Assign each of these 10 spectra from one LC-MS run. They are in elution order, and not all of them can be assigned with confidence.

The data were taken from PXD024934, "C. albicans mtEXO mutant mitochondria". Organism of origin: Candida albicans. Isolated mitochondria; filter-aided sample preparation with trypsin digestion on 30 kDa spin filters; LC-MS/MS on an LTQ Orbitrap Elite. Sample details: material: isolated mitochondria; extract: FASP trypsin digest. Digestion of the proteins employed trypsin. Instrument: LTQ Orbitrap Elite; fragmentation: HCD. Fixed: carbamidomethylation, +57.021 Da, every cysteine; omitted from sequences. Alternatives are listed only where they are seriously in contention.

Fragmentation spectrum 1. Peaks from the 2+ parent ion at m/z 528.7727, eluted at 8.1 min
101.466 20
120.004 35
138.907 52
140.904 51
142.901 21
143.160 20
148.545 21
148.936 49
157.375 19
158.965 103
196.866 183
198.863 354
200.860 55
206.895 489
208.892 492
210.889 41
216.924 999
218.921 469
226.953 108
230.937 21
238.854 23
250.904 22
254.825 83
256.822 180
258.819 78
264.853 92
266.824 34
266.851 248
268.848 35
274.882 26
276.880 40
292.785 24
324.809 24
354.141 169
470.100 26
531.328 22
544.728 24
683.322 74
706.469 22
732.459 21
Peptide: none found

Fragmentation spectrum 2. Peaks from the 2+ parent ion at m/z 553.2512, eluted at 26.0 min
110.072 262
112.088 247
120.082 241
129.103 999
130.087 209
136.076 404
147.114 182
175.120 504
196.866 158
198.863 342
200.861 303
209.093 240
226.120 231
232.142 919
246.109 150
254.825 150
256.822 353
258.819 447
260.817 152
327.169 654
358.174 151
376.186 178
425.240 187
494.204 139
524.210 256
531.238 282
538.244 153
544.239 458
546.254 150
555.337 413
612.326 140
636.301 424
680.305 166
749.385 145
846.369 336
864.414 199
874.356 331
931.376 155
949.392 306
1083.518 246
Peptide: unassigned
Some peaks fit a peptide that may have been co-isolated: NKDLPYNDK [z=2] - 147.114 = y1, 358.174 = b3, 376.186 = y3, 636.301 = y5, 749.385 = y6, 864.414 = y7

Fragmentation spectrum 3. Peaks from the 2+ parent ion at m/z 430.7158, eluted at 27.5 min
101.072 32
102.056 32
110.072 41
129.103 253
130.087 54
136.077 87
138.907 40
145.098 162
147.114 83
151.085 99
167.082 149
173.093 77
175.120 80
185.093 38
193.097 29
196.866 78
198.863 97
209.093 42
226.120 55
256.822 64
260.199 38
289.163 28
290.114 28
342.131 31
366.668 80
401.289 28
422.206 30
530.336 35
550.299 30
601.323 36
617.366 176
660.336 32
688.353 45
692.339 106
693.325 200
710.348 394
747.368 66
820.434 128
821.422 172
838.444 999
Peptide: unknown

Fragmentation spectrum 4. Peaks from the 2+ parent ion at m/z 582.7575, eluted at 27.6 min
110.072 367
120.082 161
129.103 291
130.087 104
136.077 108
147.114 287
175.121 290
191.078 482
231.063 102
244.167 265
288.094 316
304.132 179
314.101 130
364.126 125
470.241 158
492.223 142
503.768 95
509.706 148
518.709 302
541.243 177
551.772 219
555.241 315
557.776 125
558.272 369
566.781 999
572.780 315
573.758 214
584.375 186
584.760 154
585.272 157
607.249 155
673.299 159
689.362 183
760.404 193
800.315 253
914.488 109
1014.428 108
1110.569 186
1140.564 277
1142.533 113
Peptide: no confident match

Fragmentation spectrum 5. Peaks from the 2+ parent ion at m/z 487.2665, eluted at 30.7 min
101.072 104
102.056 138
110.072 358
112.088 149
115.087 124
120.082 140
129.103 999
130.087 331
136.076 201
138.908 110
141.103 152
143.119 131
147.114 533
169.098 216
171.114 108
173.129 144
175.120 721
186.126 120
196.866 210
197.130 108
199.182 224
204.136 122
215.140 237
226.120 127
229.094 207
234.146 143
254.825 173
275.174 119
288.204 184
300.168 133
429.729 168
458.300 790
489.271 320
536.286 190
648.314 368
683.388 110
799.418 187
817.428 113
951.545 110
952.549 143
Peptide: unidentified

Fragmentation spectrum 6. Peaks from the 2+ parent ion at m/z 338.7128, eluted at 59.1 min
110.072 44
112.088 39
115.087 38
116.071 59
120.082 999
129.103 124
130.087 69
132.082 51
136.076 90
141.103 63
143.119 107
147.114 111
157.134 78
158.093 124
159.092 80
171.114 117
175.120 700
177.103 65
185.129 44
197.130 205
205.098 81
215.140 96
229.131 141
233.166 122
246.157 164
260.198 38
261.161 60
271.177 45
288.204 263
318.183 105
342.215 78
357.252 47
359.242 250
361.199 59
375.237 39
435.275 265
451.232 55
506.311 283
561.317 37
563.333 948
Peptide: not identified

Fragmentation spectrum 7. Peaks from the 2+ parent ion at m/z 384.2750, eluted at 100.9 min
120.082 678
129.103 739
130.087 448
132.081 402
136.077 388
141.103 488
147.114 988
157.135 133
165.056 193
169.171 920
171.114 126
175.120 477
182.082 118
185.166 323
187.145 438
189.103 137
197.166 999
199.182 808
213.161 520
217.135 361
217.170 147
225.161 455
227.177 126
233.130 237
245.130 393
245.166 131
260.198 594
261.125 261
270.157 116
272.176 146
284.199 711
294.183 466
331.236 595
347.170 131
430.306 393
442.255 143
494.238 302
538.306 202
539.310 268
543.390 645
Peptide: no peptide assigned

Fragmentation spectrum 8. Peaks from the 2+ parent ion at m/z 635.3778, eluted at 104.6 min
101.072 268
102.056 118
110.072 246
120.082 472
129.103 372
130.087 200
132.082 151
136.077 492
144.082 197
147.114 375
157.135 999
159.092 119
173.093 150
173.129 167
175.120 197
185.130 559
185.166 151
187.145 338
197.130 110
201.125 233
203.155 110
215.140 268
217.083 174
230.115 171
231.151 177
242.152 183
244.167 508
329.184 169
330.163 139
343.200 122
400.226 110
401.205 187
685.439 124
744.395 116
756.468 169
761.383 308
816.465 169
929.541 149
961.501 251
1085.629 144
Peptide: AITDLASIQIPK 90%
Fragment ions: 101.072 = Q immonium, 129.103 = y1-H2O, 130.087 = y1-NH3, 147.114 = y1, 157.135 = a2, 185.130 = b2, 244.167 = y2, 329.184 = internal-SIQ, 401.205 = b4, 756.468 = y7, 1085.629 = y10

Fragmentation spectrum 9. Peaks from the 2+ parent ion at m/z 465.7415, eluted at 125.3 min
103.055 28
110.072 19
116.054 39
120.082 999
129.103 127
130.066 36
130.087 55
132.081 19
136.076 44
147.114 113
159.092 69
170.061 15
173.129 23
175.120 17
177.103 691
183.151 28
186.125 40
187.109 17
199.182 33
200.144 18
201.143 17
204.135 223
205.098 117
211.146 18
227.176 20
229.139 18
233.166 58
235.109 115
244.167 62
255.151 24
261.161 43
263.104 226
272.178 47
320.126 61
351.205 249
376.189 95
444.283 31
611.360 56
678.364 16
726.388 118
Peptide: GFDFLFGK 80%
Fragment ions: 120.082 = F immonium, 129.103 = y1-H2O, 130.087 = y1-NH3, 147.114 = y1, 177.103 = a2, 186.125 = y2-H2O, 187.109 = y2-NH3, 204.135 = y2, 205.098 = b2, 233.166 = internal-FL-CO, 235.109 = internal-FD-CO, 261.161 = internal-FL, 263.104 = internal-FD, 320.126 = b3, 351.205 = y3, 376.189 = internal-DFL, 611.360 = y5, 726.388 = y6

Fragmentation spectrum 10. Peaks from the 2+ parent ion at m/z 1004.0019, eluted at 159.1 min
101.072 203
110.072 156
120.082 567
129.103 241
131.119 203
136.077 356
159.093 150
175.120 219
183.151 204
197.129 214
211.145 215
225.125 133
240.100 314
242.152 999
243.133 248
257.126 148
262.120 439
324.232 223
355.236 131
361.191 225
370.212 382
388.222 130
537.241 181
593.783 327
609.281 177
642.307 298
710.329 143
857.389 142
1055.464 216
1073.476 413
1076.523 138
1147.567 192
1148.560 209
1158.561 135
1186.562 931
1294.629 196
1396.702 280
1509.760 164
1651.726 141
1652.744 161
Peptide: not identified